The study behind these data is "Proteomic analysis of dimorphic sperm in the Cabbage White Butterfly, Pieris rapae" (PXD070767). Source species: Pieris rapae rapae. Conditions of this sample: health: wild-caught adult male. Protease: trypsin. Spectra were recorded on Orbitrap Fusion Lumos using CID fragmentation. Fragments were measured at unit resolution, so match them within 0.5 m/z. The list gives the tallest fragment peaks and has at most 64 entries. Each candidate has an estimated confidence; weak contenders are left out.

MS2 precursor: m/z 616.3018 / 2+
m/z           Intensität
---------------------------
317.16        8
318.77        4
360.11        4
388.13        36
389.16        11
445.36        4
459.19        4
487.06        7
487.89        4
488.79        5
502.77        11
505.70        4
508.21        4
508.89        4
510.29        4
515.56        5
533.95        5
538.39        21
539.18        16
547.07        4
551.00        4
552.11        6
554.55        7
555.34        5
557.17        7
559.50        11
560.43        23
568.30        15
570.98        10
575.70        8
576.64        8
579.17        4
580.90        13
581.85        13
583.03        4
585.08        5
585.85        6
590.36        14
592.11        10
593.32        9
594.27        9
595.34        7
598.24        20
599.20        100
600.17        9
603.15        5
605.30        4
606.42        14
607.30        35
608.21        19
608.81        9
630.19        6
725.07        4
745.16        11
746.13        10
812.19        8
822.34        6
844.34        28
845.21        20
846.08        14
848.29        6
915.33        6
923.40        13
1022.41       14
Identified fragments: y6 630.19 | y7 +D 745.16 | y9 +AV 915.33 | y10^2 +C(cam) 538.39 | b3 +GVC(cam) 317.16 | b5 +AV 487.06 | b9-H2O 923.40 | a4 360.11 | a5 459.19 | y4 or b4 388.13 | y8 or b8 844.34 | p-H2O^2 607.30
Proposed sequence: GVC(cam)AVDELPGSK (prob. 0.99)
Calculated mass: 1230.5914 Da
Error: -1.9 ppm
Intensity explained: 25%
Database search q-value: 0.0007
Measured neutral mass: 1230.589 Da
Residues whose order the peaks leave open: G1-V2, A4-V5, E7-K12